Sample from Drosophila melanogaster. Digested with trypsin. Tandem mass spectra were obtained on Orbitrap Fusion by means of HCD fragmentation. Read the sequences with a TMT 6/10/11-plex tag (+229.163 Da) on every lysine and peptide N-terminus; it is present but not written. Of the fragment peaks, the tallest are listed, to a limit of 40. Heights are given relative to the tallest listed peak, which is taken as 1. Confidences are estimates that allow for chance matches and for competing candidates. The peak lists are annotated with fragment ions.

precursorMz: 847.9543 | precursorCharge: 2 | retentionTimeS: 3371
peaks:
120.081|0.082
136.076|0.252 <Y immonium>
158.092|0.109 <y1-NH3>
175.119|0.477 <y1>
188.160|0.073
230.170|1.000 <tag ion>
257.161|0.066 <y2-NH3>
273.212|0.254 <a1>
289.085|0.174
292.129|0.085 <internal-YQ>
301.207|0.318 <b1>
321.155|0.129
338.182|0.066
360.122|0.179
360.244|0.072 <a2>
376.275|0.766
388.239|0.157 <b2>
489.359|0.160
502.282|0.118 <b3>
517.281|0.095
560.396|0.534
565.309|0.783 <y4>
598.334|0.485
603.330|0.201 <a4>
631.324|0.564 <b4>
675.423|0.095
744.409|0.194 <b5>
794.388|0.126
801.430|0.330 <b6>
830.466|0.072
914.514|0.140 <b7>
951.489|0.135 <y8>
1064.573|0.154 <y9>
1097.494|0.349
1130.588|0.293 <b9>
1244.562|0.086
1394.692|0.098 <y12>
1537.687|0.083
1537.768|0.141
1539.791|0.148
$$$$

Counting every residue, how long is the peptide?
Peptide length = 13 residues.

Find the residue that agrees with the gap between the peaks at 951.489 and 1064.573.
gap=113.084; residue=leucine or isoleucine (L/I); residue mass=113.084

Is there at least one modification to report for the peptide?
No modification to report.

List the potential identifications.
ASNELGLTDYQVR [90%]
Looks chimeric with: ASENYSTDFIYR (2+), giving 338.182 is y2; 517.281 is b3; 598.334 is y4; 794.388 is b5; 1097.494 is b8; 1244.562 is b9